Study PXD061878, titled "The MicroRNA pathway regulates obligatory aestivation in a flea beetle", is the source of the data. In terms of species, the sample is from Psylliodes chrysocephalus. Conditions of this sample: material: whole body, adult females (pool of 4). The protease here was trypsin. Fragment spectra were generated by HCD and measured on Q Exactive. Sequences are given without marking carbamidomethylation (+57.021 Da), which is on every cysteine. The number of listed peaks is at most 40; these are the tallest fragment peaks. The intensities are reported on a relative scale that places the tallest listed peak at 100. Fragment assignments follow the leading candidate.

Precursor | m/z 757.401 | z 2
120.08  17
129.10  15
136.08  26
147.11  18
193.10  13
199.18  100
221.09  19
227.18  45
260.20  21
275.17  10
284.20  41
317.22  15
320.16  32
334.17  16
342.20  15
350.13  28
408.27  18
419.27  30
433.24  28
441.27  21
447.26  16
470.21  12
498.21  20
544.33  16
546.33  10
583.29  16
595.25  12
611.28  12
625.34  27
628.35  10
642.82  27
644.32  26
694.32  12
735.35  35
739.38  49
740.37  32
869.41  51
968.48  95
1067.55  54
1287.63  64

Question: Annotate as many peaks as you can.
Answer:
199.18,a2
968.48,y9
1287.63,y12
1067.55,y10
869.41,y8
227.18,b2
284.20,b3
320.16,internal GYV
740.37,y7
433.24,internal IGYV
625.34,y6
136.08,imm Y
644.32,y12²⁺
221.09,internal GY
147.11,y1
447.26,b4
334.17,internal IGY
129.10,y1-H2O
193.10,internal GY-CO
275.17,y2
546.33,b5

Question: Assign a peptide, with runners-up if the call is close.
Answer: LIGYVVEDGGHVQK
Reliability: probable, 90%

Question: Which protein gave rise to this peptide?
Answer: Acetyl-CoA carboxylase (PSYICH_LOCUS350, A0A9P0CJ11), residues 834 to 847.

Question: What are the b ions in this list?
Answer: b2, b3, b4 and b5.

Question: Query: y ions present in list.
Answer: y1, y2, y6, y7, y8, y9, y10 and y12.